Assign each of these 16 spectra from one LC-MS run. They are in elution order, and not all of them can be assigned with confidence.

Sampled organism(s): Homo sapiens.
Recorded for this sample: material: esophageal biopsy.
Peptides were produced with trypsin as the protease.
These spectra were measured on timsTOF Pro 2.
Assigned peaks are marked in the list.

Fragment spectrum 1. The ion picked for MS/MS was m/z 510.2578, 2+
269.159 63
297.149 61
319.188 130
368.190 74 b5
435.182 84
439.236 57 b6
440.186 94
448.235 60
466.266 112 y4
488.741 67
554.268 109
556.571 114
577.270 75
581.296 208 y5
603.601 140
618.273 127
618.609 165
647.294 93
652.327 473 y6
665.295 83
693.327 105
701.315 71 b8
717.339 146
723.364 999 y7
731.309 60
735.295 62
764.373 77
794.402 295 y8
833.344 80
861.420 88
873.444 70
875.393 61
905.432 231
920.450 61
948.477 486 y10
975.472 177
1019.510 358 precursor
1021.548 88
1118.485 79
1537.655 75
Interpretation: AAT[-18.0106]AAADFTAK
Probability correct: 85%
Intensity explained: 52%

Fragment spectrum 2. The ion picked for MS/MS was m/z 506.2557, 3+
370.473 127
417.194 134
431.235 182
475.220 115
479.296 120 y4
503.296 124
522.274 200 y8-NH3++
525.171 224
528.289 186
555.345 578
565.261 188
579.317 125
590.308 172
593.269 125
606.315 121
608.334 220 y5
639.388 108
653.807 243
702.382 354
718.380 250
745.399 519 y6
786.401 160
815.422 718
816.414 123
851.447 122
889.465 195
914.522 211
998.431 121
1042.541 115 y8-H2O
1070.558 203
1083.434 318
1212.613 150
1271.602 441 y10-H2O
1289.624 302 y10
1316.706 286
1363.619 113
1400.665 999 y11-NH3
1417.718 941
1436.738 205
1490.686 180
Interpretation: VQNDW[+15.9949]LHEGFKK
Probability correct: 40%

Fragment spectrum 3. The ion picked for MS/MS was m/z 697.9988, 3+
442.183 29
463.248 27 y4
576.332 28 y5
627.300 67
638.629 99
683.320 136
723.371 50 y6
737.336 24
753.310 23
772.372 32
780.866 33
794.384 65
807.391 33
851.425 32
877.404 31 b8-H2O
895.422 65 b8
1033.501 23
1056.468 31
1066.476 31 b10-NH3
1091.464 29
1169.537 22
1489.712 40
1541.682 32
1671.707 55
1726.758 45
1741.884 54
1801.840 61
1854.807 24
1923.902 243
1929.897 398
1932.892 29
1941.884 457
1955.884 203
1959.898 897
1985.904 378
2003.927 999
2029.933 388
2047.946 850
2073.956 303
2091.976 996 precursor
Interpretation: SAELNKEVSTNTAM[+15.9949]IQTSK + an aluminium ion in place of three protons (+23.958 Da) (site open)
Probability correct: 40%

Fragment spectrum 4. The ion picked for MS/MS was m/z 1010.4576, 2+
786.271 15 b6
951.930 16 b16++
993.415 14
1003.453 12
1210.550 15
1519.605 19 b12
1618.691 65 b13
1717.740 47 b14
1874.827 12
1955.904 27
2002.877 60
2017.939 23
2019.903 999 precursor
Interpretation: NHEEEM[+15.9949]KEFSNQVVGQV
Probability correct: 85%
Close rivals: NH[+15.9949]EEEMKEFSNQVVGQV (5%)
Too few site-determining ions to place the modification firmly.
Intensity explained: 88%

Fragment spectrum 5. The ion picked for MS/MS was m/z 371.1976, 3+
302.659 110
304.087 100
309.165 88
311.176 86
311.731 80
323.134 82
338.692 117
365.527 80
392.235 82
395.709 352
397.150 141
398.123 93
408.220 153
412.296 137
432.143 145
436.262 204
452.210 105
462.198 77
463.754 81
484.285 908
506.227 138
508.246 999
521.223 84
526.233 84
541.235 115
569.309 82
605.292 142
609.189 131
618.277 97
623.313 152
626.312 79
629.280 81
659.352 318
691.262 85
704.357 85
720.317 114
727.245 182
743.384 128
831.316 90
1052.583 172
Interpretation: not identified

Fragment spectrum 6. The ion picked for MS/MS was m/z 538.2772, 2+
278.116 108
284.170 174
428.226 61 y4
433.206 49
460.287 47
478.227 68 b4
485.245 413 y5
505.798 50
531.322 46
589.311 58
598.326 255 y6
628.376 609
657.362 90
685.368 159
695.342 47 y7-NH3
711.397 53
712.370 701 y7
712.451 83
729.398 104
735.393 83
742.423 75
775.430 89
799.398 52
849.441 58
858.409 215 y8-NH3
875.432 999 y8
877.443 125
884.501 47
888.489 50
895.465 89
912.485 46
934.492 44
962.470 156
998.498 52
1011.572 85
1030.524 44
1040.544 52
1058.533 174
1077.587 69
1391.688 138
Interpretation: SLYNLGGHKS
Probability correct: 99%
Intensity explained: 47%

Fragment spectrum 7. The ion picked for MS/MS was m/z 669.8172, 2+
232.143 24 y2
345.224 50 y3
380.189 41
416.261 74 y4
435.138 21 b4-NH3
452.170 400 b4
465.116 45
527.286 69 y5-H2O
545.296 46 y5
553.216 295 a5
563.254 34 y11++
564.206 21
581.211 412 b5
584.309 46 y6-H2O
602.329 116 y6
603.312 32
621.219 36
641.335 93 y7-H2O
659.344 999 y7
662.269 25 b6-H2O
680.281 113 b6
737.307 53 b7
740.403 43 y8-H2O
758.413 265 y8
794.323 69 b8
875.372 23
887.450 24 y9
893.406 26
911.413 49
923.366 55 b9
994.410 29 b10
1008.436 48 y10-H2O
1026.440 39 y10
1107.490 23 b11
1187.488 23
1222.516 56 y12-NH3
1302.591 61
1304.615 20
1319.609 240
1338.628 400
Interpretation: VNVDEVGGEALGR plus an aluminium ion in place of three protons (+23.958 Da), site not determined
Probability correct: 90%

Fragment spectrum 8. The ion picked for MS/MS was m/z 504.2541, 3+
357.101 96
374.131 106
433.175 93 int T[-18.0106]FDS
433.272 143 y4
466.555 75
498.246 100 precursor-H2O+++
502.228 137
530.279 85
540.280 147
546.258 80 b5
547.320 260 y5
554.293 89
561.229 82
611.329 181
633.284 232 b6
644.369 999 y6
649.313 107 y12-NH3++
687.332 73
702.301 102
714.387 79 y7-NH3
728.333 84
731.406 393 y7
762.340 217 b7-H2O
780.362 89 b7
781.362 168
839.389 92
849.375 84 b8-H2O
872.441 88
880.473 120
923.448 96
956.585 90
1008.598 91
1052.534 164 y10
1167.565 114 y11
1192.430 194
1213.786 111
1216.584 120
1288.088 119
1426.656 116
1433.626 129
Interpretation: LT[-18.0106]FDSSFSPNTGKK
Probability correct: 80%
Close rivals: LTFD[-18.0106]SSFSPNTGKK (5%)
Too few site-determining ions to place the modification firmly.

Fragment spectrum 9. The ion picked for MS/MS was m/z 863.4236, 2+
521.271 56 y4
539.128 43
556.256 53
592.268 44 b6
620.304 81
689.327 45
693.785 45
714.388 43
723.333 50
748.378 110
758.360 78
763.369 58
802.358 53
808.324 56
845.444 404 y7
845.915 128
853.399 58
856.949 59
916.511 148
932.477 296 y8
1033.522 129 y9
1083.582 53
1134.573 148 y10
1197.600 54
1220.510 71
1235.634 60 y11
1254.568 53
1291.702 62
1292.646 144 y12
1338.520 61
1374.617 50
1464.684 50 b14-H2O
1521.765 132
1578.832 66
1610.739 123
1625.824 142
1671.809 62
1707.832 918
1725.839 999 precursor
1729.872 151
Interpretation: VSGW[+3.9949]GTTTSPQVNYPK
Probability correct: 35%

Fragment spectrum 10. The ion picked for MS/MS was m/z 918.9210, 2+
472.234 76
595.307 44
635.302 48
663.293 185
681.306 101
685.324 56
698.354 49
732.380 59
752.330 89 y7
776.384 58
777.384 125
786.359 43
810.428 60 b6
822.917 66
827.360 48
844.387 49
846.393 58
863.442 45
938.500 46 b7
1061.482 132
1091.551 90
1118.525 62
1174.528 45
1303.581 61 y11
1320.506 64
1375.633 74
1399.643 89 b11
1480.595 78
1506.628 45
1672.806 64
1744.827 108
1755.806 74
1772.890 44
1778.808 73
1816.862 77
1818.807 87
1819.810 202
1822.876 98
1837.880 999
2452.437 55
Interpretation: LYKEYLQM[+15.9949]AQN[+0.9840]GSFQ
Probability correct: 65%

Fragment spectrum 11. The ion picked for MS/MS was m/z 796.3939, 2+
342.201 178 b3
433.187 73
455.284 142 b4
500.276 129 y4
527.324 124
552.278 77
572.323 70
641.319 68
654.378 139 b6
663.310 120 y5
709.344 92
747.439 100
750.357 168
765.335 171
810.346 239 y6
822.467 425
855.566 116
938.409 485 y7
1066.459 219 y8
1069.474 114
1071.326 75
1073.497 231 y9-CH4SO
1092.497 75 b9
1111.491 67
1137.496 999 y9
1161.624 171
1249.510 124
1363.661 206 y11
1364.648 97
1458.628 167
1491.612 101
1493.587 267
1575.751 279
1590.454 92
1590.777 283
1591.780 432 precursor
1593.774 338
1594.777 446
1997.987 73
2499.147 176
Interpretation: LDLIAQQM[+15.9949]M[+31.9898]PEVR
Probability correct: 90%
Intensity explained: 45%

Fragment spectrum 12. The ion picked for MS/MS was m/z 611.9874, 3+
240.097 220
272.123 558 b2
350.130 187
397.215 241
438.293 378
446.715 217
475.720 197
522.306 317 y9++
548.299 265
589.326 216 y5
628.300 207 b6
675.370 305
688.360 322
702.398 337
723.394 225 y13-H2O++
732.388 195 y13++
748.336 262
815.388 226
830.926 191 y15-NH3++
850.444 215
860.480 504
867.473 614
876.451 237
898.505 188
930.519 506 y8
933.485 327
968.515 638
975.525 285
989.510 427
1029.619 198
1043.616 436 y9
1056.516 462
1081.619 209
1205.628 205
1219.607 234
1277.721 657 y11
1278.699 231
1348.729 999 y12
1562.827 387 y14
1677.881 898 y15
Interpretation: K[+27.9949]DVDAAYLNKVELEAK
Probability correct: 90%
Intensity explained: 42%

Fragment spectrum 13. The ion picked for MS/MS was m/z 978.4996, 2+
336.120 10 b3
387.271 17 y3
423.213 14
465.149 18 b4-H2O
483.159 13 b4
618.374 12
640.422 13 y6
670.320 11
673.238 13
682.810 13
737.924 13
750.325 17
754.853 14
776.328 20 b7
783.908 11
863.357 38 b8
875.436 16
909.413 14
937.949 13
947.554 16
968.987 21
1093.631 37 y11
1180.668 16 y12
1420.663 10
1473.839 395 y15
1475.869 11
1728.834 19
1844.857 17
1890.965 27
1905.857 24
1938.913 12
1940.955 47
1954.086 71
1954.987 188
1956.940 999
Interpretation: AM[+31.9898]TM[+15.9949]PPVSPVGAEGPVVLR
Probability correct: 40%

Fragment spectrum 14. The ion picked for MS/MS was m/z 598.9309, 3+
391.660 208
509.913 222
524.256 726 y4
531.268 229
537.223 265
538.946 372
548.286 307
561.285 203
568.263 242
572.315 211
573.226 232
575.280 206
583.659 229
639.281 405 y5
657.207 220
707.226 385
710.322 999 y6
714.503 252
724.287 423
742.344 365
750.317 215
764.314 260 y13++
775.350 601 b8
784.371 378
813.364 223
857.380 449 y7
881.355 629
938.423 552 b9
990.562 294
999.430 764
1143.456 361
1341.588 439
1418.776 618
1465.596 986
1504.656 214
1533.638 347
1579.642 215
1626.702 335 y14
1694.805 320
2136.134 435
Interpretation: APVPTGEVYFADSFDR + an aluminium ion in place of three protons (+23.958 Da) (site open)
Probability correct: 40%

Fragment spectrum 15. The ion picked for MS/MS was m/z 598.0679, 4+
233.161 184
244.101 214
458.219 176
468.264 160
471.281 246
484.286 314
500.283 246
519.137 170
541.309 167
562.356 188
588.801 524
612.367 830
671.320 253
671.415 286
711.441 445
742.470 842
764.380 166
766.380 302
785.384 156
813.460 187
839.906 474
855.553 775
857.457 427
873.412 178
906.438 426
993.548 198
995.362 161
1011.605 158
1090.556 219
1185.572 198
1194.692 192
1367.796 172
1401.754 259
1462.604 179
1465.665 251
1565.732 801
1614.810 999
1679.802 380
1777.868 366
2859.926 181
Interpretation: none found

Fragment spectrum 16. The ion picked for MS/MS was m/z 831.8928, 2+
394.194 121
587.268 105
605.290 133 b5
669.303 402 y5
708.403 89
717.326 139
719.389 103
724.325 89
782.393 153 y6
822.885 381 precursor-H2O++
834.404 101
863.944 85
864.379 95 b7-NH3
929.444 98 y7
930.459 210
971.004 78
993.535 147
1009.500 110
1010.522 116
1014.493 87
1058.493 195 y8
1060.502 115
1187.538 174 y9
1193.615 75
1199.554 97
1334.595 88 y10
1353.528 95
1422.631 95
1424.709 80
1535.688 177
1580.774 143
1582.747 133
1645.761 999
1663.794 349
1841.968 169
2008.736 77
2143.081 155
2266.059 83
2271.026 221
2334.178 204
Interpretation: QLSFEEFIM[+31.9898]LM[+15.9949]AR
Probability correct: 85%
Intensity explained: 26%